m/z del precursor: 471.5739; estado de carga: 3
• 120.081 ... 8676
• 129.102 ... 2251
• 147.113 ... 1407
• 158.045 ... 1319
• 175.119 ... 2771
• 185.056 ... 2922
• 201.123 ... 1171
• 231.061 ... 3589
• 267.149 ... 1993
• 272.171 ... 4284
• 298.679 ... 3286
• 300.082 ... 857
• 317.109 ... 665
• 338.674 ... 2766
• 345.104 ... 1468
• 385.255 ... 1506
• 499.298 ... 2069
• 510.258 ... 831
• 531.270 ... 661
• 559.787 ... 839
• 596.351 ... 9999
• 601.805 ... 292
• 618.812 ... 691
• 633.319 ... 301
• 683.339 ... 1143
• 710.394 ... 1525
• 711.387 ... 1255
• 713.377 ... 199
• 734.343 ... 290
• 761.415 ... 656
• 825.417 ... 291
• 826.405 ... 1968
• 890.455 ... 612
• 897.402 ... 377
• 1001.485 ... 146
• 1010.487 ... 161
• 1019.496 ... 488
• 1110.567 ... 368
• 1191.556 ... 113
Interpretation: FFVEESAEKQAK
Match confidence: 99%
Also possible: none
Modifications: none
Theoretical neutral mass: 1411.6983 Da
Mass error: +1.1 ppm
Intensity explained: 29%
Cleavages seen: 6 of 11
Species: Mus musculus
Observed mass: 1411.700 Da
Residues the ladder does not order: S6-A11
Ion assignments:
- F immonium, 120.08
- y1-H2O, 129.10
- y1, 147.11
- y2-NH3, 201.12
- a2, 267.15
- y9^2, 510.26
- y10^2, 559.79
- y11^2, 633.32
- y7, 761.42
- y8, 890.46
- y9-H2O, 1001.49
- y9, 1019.50
Likely also present: DDNPNLPR [z=2] - y1 175.12, b2 231.06, y2 272.17, b3 345.10, y3 385.26, y4 499.30, y5 596.35, y6 710.39, y7 825.42

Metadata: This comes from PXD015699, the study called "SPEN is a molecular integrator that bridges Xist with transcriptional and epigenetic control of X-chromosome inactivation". Material from Mus musculus was analysed. The sample: material: nuclear extract; extract: GFP-trap immunoprecipitate. Cleaved with trypsin. Setup: Q Exactive HF-X, HCD.